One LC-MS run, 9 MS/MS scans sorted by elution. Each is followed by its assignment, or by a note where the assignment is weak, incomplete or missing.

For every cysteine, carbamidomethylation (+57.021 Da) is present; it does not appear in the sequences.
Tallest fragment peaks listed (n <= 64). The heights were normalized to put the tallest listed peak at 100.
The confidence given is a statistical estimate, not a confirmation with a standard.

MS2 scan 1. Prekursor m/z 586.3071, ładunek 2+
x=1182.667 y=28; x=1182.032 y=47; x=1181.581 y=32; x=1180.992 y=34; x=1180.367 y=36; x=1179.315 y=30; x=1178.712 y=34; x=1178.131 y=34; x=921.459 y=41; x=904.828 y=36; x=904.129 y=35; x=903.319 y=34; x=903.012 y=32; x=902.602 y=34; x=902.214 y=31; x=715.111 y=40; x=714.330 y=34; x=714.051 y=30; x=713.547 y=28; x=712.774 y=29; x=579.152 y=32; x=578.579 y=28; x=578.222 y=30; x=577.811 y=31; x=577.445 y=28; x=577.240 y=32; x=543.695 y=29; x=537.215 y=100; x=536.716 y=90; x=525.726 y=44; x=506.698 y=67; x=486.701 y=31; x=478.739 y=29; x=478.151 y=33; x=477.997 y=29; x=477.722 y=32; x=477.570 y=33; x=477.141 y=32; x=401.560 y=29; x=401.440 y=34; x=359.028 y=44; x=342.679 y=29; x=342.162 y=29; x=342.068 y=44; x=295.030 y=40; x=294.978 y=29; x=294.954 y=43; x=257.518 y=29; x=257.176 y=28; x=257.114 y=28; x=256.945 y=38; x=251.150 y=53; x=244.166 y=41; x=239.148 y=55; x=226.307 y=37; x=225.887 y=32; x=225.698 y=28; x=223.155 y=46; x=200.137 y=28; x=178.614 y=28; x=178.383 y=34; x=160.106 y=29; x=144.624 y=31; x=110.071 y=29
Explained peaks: no assignments
Call: unidentified

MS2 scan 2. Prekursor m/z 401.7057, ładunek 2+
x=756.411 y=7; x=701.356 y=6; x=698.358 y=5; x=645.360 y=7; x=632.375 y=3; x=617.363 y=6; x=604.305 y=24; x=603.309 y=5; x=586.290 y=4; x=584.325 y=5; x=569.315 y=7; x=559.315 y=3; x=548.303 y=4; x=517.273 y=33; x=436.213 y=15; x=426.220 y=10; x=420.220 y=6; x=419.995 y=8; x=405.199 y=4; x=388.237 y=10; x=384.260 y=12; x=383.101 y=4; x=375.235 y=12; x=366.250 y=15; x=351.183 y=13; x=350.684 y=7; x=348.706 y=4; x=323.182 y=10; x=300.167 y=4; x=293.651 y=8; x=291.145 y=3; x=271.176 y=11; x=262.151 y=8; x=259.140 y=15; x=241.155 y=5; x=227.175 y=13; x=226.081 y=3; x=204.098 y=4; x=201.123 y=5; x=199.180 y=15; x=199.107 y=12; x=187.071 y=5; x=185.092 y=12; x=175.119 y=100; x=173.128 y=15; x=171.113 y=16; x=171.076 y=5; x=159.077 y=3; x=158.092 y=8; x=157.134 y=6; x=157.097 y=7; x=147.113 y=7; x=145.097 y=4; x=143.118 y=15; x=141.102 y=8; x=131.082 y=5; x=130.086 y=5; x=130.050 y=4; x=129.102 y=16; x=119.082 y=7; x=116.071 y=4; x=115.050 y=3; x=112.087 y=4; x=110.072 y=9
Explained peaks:
112.087,Imm-R-17
131.082,int(SA-28)
157.097,int(PS-28)
158.092,y1-17
159.077,int(SA)
171.113,a2
175.119,y1
185.092,int(PS)
199.107,b2
259.140,y5^2+
262.151,y2
293.651,y6-18^2+
351.183,y7^2+
420.220,y4
517.273,y5
586.290,y6-18
604.305,y6
701.356,y7
Call: TPSPSASR
ID confidence: highly likely, 90%
Could also be: -
Backbone bonds with an ion: 6 of 7
Taxon: Phaffia rhodozyma
Order not fixed by the main ion series: S5-A6

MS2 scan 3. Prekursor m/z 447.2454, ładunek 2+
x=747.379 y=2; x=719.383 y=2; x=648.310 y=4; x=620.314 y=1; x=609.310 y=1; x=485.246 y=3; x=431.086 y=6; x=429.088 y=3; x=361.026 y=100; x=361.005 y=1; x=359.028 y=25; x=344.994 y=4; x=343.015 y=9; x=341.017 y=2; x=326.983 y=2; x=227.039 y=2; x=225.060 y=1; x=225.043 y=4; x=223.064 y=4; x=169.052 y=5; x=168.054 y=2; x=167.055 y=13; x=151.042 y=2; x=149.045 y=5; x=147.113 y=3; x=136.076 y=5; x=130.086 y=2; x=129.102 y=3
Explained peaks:
129.102,y1-18
130.086,y1-17
136.076,Imm-Y
147.113,y1
485.246,b4
620.314,a5
648.310,b5
719.383,y6-18
747.379,b6
Call: RAEQYVK
ID confidence: more likely than not, 65%
Could also be: -

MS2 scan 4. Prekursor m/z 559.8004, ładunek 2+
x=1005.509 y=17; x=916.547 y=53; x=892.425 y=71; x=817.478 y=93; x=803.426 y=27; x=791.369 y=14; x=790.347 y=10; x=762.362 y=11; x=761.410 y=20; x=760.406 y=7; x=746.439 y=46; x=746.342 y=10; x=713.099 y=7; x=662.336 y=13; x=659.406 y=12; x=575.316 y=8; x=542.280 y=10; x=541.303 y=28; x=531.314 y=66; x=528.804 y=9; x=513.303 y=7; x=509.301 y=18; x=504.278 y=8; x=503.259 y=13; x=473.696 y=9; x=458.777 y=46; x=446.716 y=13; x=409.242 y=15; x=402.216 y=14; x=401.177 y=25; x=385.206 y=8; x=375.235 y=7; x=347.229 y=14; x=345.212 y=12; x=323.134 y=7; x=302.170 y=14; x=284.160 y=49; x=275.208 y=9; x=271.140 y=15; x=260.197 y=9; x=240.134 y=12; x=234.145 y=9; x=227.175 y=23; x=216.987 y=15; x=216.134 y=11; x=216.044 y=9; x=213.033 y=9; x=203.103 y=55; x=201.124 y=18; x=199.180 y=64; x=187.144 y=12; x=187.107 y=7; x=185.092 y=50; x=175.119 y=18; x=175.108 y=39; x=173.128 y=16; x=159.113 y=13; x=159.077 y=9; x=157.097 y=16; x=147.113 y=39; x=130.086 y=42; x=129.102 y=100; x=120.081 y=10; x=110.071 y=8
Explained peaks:
129.102,y1-18
130.086,y1-17
147.113,y1
199.180,a2
227.175,b2
275.208,y2
446.716,y7^2+
503.259,y8^2+
662.336,y5
892.425,y7
1005.509,y8
Call: ILTEEEEKK
ID confidence: highly likely, 90%
Could also be: -
Backbone bonds with an ion: 5 of 8
Taxon: Phaffia rhodozyma
Order not fixed by the main ion series: T3-E4
Another precursor seems to contribute: TTVASKPSSLK (2+), giving b2 203.103, y2 260.197, b3 302.170, y3 347.229, y5 531.314, y6 659.406, y7 746.439, y8 817.478, y9 916.547

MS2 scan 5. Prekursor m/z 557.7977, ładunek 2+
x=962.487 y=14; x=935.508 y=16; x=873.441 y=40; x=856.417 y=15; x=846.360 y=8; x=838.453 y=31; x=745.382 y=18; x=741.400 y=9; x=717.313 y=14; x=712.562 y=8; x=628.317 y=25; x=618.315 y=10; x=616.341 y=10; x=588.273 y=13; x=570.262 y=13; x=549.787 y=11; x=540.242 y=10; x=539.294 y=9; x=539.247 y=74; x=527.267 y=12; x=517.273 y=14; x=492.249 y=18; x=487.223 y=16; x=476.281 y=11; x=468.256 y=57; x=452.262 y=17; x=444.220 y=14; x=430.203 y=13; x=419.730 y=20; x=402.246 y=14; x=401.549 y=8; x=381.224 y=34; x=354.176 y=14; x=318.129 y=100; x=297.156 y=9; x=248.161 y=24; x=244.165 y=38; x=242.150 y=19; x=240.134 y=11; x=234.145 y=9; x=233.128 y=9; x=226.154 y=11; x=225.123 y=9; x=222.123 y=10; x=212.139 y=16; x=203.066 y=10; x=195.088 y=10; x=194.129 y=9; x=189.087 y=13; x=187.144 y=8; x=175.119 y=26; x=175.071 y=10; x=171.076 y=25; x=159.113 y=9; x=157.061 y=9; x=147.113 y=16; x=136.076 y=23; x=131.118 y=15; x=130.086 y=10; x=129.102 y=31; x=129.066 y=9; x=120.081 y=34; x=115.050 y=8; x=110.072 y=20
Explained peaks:
175.119,y1
225.123,b2-17
242.150,b2
402.246,y3
492.249,y8-18^2+
517.273,y4
616.341,y5
745.382,y6
856.417,y7-17
873.441,y7
Call: IQQEVDQVR
ID confidence: almost certain, 98%
Could also be: -
Backbone bonds with an ion: 6 of 8
Taxon: Phaffia rhodozyma
Order not fixed by the main ion series: I1-Q2, Q7-V8

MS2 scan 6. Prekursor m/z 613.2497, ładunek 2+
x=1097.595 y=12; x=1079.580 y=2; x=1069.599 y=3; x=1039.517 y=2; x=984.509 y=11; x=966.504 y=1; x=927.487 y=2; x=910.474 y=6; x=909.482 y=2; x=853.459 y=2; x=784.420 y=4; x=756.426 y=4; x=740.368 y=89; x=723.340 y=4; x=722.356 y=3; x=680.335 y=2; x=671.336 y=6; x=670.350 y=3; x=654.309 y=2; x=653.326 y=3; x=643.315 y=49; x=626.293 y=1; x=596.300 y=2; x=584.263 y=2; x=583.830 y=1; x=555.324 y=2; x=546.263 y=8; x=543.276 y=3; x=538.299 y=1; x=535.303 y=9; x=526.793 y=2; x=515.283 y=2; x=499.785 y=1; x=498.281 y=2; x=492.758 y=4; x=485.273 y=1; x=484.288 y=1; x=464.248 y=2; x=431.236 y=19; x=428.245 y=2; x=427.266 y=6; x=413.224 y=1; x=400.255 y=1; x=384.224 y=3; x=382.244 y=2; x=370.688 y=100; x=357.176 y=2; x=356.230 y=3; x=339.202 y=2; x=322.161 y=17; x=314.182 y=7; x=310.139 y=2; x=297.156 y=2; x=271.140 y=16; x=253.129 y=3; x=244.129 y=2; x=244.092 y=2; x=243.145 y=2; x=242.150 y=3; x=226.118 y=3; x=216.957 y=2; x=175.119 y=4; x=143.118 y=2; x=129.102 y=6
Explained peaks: no assignments
Call: unknown

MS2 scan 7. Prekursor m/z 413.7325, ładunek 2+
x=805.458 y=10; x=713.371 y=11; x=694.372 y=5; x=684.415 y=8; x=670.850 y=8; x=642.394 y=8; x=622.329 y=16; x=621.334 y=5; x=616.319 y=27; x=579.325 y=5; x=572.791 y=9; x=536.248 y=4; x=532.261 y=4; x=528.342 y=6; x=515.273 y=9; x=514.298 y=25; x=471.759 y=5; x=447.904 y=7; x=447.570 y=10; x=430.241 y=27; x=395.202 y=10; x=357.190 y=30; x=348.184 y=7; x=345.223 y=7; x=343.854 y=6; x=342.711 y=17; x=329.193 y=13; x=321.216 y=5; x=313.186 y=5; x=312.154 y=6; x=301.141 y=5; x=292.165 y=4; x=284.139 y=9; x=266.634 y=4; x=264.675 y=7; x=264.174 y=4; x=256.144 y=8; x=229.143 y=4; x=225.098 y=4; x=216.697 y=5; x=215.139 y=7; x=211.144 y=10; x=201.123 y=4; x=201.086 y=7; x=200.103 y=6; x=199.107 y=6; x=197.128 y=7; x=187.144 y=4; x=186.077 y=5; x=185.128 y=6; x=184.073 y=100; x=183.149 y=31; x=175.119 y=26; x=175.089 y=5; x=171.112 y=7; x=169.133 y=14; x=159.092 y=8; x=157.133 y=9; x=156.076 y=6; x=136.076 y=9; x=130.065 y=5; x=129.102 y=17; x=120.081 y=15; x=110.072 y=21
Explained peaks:
159.092,Imm-W
175.119,y1
183.149,a2
211.144,b2
329.193,y3
348.184,y6-18^2+
357.190,y6^2+
430.241,y4
616.319,y5
713.371,y6
Call: IPWTPGR
ID confidence: highly likely, 85%
Could also be: -
Backbone bonds with an ion: 5 of 6
Taxon: Phaffia rhodozyma
Order not fixed by the main ion series: P5-G6

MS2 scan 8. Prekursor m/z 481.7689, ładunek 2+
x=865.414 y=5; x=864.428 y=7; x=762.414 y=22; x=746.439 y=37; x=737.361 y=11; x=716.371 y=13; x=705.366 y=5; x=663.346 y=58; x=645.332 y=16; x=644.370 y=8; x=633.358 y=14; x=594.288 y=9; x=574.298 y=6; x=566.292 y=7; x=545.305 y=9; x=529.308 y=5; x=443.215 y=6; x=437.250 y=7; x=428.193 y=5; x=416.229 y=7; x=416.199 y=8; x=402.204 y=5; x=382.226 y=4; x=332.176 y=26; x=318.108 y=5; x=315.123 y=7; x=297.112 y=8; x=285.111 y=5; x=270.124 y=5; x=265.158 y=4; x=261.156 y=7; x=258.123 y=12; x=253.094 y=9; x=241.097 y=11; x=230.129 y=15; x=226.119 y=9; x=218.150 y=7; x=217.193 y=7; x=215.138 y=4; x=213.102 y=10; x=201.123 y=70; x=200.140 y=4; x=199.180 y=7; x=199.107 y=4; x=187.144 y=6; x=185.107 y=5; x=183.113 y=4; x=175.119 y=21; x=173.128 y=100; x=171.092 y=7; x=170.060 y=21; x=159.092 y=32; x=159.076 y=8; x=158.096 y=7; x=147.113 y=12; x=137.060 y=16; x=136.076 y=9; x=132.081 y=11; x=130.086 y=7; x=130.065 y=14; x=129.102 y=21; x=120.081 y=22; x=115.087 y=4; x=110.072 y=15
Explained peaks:
136.076,Imm-Y
173.128,a2
175.119,y1
183.113,b2-18
201.123,b2
332.176,y5^2+
437.250,y3
566.292,y4
645.332,y5-18
663.346,y5
762.414,y6
Call: TVVPEVYR
ID confidence: highly likely, 85%
Could also be: -
Backbone bonds with an ion: 5 of 7
Taxon: Phaffia rhodozyma
Order not fixed by the main ion series: T1-V2, V6-Y7

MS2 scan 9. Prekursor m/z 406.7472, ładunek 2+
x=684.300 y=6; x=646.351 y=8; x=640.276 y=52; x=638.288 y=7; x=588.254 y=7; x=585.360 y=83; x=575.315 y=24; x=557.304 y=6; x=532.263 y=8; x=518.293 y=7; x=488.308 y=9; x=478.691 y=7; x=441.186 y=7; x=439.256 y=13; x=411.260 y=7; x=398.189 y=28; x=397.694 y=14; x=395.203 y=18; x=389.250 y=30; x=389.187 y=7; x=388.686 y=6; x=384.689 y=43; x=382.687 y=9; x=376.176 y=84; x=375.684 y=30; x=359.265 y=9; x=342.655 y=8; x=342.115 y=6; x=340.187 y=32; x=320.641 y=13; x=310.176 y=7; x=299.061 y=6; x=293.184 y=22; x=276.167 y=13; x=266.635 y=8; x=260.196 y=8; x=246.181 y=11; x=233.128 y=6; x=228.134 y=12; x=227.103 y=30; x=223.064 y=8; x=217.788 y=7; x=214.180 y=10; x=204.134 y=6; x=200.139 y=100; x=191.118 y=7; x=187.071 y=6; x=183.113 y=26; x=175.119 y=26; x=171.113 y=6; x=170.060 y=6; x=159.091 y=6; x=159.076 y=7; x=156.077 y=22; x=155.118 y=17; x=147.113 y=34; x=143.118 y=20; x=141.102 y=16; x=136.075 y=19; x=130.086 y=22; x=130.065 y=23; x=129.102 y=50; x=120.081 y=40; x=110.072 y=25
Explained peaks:
129.102,y1-18
130.086,y1-17
147.113,y1
200.139,a2
228.134,b2
246.181,y2
293.184,y5^2+
340.187,int(LPE)
359.265,y3
439.256,int(PEIV)
488.308,y4
585.360,y5
Call: NLPEIVK
ID confidence: highly likely, 85%
Could also be: -
Backbone bonds with an ion: 5 of 6
Taxon: Phaffia rhodozyma
Order not fixed by the main ion series: N1-L2

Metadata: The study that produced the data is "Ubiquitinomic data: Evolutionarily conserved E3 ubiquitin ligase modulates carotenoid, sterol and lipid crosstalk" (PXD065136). In terms of species, the sample is from Phaffia rhodozyma. Sample details: strain: CBS 6938; genotype: wild type; material: cells; time: 12 h culture; extract: K-ε-GG ubiquitin remnant peptide enrichment. Digestion protease: trypsin. Fragmentation was carried out by HCD, with Q Exactive HF-X as the instrument.